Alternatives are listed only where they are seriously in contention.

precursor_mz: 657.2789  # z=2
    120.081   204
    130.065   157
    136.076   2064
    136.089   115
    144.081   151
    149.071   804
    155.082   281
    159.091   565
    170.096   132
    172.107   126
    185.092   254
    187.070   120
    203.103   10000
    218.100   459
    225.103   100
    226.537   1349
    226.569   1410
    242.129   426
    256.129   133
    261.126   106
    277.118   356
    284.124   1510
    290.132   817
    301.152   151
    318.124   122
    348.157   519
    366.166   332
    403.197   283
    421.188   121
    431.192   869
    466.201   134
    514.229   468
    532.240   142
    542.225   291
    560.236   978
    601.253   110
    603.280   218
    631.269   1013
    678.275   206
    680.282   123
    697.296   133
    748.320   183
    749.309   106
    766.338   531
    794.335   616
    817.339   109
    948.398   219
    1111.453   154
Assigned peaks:
imm F	120.08
imm Y	136.08
int PG	155.08
imm W	159.09
y2-H2O+	185.09
int GE	187.07
y2+	203.10
int YP	261.13
int EF	277.12
int PGE	284.12
a2+	290.13
b2+	318.12
y3-H2O+	348.16
y3+	366.17
int PGEF	431.19
int PGEFE	560.24
b5+	601.25
int PGEFEA	631.27
b6+	748.32
b8+	948.40
b9+	1111.45
Candidate: WMPGEFEAYPS
Chance of being right: 99%
Runners-up: -
Modifications: none; Chemical formula: C62H80N12O18S; Monoisotopic mass: 1312.5434 Da; Precursor error: -0.1 ppm; Bonds covered: 5 of 10; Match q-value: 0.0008; Precursor neutral mass: 1312.543 Da; Specificity: one end was not made by the enzyme; Residues whose order the peaks leave open: W1-M2, P3-E5, E7-A8, P10-S11

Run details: The study asks which enzymes the thermophilic anaerobic bacterium Fervidobacterium sp. 21710 uses to degrade chicken feather keratin. Cells were grown with feather or glucose as sole carbon source, and both the cellular proteome and the exoproteome were analysed by label-free shotgun proteomics and compared between feather and glucose cultures. Recorded for this sample: organism: Fervidobacterium sp; strain: DSM 21710; genome: CP126500. Protein digestion was performed with trypsin. These spectra were measured on Orbitrap Exploris 480.